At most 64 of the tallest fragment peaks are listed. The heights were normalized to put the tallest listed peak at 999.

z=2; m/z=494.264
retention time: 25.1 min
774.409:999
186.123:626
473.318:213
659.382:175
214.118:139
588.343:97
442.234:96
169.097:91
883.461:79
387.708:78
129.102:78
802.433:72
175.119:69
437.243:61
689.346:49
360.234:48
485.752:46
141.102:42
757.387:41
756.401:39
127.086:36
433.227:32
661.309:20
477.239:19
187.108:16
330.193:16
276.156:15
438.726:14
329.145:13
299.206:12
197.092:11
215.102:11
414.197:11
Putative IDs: {"NVDADLGKR": "confident"}
Elemental formula: C40H70N14O15; Matched intensity: 81%; Bond coverage: 7 of 8
Fragment ions: 175.119: y1, 186.123: a2, 187.108: internal VD-CO, 197.092: b2-NH3, 214.118: b2, 215.102: internal VD, 299.206: internal LGK, 329.145: b3, 330.193: y6 2+, 360.234: y3, 387.708: y7 2+, 437.243: y8 2+, 473.318: y4, 485.752: precursor-NH3 2+, 588.343: y5, 659.382: y6, 756.401: y7-H2O, 757.387: y7-NH3, 774.409: y7

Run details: Enzymatic digestion was performed using trypsin. Instrument: Q Exactive; fragmentation: HCD.